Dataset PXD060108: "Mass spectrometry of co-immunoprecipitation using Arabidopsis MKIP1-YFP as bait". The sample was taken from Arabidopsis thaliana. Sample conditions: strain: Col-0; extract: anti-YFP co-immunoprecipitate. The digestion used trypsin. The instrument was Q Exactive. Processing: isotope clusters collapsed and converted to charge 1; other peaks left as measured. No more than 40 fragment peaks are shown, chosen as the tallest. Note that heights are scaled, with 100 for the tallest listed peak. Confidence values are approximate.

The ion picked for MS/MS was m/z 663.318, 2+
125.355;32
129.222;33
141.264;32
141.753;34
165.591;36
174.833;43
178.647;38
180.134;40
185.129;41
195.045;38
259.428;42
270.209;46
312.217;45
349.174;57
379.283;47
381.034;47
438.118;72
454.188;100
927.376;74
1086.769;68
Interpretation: IATLSNM[Oxidation]TESDK
Confidence: probable, 90%
Theoretical neutral mass: 1324.6180 Da
Share of listed intensity explained: 18%
Bond coverage: 3 of 11
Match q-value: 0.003
Order not shown by the fragments: I1-A2, T3-L4, S5-E9, S10-K12
Marked peaks: 927.376 y8, 349.174 y3, 185.129 b2